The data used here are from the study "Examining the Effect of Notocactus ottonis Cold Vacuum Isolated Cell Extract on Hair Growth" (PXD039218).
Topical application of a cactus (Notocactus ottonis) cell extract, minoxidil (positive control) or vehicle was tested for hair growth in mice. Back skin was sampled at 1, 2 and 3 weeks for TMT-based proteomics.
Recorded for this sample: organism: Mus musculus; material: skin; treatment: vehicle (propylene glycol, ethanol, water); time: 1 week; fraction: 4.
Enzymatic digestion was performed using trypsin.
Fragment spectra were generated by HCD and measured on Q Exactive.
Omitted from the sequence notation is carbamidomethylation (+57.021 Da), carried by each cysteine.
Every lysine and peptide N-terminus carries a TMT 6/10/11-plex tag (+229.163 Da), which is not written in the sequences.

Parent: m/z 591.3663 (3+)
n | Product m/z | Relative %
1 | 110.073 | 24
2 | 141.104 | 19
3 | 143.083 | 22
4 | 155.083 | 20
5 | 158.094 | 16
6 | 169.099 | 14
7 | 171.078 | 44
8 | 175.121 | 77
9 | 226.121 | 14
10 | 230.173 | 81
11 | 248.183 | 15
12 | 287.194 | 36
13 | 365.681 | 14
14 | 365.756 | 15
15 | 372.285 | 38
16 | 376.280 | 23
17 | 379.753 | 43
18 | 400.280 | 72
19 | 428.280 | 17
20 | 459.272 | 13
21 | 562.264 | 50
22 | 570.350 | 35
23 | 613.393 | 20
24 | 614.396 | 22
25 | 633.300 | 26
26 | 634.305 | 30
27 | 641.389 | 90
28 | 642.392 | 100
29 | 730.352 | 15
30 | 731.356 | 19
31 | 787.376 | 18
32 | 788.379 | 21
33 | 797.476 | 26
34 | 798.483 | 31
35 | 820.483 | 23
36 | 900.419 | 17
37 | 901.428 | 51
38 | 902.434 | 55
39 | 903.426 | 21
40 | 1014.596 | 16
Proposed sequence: GKNPPPEFAK (90%)
Formula: C74[13C]12H137N16[15N]3O20 | Monoisotopic mass: 1771.0601 Da | Intensity explained: 19% | Backbone bonds with an ion: 5 of 9 | Measured neutral mass: 1771.077 Da | Stretches of unproven order: K2-N3, P6-A9
Peak assignments:
230.17,intact tag
287.19,b1
376.28,y1
379.75,b3++
428.28,b4++
459.27,y6++
820.48,y5
1014.60,y7